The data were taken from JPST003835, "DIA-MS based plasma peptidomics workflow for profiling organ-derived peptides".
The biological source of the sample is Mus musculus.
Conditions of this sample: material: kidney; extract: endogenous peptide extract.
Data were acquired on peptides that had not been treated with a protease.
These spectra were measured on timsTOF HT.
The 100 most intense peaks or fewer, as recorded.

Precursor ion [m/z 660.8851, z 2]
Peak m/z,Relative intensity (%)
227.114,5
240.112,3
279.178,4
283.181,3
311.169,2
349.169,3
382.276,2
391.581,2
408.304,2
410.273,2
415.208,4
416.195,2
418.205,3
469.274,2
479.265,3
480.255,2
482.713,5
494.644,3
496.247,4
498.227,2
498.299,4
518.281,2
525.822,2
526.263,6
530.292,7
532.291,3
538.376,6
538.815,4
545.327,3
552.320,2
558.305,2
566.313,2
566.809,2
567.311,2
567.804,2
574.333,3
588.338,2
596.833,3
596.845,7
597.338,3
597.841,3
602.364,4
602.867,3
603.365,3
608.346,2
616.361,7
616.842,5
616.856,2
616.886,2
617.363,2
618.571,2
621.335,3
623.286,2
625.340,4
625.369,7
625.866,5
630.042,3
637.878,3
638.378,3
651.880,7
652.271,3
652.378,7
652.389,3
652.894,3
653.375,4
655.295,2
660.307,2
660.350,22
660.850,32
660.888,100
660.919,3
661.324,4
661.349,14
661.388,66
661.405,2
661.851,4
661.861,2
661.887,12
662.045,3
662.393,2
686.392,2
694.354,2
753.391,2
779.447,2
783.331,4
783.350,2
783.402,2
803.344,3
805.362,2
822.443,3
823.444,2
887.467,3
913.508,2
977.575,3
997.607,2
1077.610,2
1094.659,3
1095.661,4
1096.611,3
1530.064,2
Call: KPAIKKEAEVHA (confidence 0.99)
Mass error: -0.4 ppm
Bonds covered: 8 of 11
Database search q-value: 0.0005
Observed mass: 1319.756 Da
Stretches of unproven order: P2-I4, A8-E9
Ion assignments: p++ 660.888; b11++ 616.361; p-H2O++ 651.880; p-H2O++ M+1 652.378; y5 526.263; b5 538.376; y2 227.114; b3-H2O 279.178; b10 M+1 1095.661; b9++ 498.299; b10 1094.659; y11++ M+2 597.841; y11++ 596.833; y11++ M+1 597.338; b9-H2O 977.575; b4 410.273; y6 655.295; y7 783.402